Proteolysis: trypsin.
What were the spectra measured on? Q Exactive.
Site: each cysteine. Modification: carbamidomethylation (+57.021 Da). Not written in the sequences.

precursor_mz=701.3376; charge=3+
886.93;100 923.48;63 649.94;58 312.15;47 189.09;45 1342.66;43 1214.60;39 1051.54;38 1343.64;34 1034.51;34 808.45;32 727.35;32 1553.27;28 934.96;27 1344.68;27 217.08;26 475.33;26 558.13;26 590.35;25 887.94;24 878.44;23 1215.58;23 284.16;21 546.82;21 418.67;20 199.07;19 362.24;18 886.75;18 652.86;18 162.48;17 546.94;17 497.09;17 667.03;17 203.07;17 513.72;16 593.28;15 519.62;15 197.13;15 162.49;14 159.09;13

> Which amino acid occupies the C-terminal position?
Lysine, i.e. K.

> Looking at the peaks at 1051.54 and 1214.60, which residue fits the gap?
Peak-to-peak difference 163.06; matches tyrosine (Y), residue mass 163.06.

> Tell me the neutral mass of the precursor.
2100.991 Da, obtained as 3 × (m/z − 1.00728).

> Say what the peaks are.
y16++ 886.93; y8 923.48; b3-H2O 312.15; a2 189.09; y12 1342.66; y10 1214.60; y9 1051.54; y9-NH3 1034.51; y7 808.45; y13-NH3++ 727.35; y17-NH3++ 934.96; b2 217.08; y4 475.33; y5 590.35; b2-H2O 199.07; y3 362.24

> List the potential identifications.
DTITNSQGAYQDAFDISKK
Match probability: 99%

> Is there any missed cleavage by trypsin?
Uncut after K18; total 1.

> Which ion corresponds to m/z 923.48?
m/z 923.48 represents y8, namely the last 8 residues (DAFDISKK), charge 1+.

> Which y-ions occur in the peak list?
y3, y4, y5, y7, y8, y9, y10, y12 and y16.

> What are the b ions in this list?
b2.